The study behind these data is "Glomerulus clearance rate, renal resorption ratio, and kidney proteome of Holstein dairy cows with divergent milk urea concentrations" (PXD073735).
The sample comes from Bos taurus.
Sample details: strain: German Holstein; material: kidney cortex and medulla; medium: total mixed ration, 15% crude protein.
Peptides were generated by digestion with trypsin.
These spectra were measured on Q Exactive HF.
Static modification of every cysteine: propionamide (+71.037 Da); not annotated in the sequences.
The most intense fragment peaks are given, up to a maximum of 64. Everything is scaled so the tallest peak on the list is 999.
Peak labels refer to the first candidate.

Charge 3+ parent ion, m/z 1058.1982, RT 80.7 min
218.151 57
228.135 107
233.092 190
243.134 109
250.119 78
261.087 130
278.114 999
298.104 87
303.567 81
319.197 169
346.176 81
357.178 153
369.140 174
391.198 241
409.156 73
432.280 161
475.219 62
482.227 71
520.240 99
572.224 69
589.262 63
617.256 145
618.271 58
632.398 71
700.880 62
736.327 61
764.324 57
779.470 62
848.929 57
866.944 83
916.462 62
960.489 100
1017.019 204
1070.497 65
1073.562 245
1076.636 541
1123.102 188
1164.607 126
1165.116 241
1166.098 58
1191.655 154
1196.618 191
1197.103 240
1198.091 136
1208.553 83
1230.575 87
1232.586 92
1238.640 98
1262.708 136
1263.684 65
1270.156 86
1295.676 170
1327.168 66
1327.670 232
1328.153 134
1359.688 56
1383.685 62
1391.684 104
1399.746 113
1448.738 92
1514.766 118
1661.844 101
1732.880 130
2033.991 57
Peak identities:
ion	m/z
y2 +AK	218.151
y3 +T	319.197
y4 +L	432.280
y6 +TV	632.398
y7 +F	779.470
y10 +PSI	1076.636
y11 +D	1191.655
y12 +A	1262.708
y13 +H	1399.746
y14 +D	1514.766
y15 +F	1661.844
y16 +A	1732.880
y16++	866.944
y19++ +NSV	1017.019
y20++ +I	1073.562
y21++ +V	1123.102
y22++ +M(+15.99)	1196.618
y23++ +F	1270.156
y24++ +N	1327.168
y25++ +E	1391.684
b2 +YN	278.114
b3 +L	391.198
b4 +E	520.240
y25-CH4SO++	1359.688
b2-NH3	261.087
b5-NH3	617.256
b6-NH3	764.324
a2	250.119
int NL	228.135
int LE	243.134
int NLE	357.178
int NFM(+15.99)	409.156
Call: YNLENFM(+15.99)VINSVAFDHADPSIFTVLTAK, near certain
Molecular formula: C145H218N34O44S
Calculated monoisotopic mass: 3171.5587 Da
Share of listed intensity explained: 61%
Bond coverage: 20 of 27
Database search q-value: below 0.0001
Protein match: Homogentisate 1,2-dioxygenase (HGD, A0A3Q1N7G4)
Protein positions: 344-371
Organism: Bos taurus
Measured neutral mass: 3171.573 Da
Order taken from the database: Y1-N2, N10-V12, P19-I21, T23-V24, A27-K28